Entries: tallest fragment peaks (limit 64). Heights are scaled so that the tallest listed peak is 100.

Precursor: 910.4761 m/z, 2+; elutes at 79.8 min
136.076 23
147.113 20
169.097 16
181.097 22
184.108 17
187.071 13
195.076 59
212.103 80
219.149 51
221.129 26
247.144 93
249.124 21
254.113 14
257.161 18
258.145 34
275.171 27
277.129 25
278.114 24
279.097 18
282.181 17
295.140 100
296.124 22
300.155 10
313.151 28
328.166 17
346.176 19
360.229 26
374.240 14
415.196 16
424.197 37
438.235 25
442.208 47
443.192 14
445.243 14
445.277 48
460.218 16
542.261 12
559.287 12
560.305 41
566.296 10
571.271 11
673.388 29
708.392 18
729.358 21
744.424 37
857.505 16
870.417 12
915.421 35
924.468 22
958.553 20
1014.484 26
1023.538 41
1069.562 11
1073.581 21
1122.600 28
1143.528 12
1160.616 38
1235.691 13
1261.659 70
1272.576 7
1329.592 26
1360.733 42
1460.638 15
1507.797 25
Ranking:
  NPTFVTSDTLALDAVQK: 99%
Mods: none | Elemental formula: C80H130N20O28 | Monoisotopic mass: 1818.9363 Da | Error: +0.7 ppm | Intensity explained: 69% | Cleavages seen: 15 of 16 | Species: Cajanus cajan
What each peak is:
136.076 23 ?
147.113 20 y(1)
169.097 16 ?
181.097 22 ?
184.108 17 a(2)
187.071 13 int DA
195.076 59 b(2)-NH3
212.103 80 b(2)
219.149 51 int FV-CO
221.129 26 int TF-CO
247.144 93 int FV
249.124 21 int TF
254.113 14 ?
257.161 18 y(2)-H2O
258.145 34 y(2)-NH3
275.171 27 y(2)
277.129 25 ?
278.114 24 ?
279.097 18 ?
282.181 17 ?
295.140 100 b(3)-H2O
296.124 22 b(3)-NH3
300.155 10 int ALD
313.151 28 b(3)
328.166 17 int PTF-H2O
346.176 19 int PTF
360.229 26 ?
374.240 14 y(3)
415.196 16 ?
424.197 37 ?
438.235 25 ?
442.208 47 b(4)-H2O
443.192 14 b(4)-NH3
445.243 14 int PTFV
445.277 48 y(4)
460.218 16 b(4)
542.261 12 b(5)-NH3
559.287 12 b(5)
560.305 41 y(5)
566.296 10 ?
571.271 11 ?
673.388 29 y(6)
708.392 18 ?
729.358 21 b(7)-H2O
744.424 37 y(7)
857.505 16 y(8)
870.417 12 ?
915.421 35 ?
924.468 22 ?
958.553 20 y(9)
1014.484 26 ?
1023.538 41 ?
1069.562 11 ?
1073.581 21 y(10)
1122.600 28 ?
1143.528 12 ?
1160.616 38 y(11)
1235.691 13 ?
1261.659 70 y(12)
1272.576 7 ?
1329.592 26 ?
1360.733 42 y(13)
1460.638 15 ?
1507.797 25 y(14)

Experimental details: The sample comes from Cajanus cajan. Sample details: material: leaf. Protease used: trypsin. These spectra were measured on Q Exactive HF.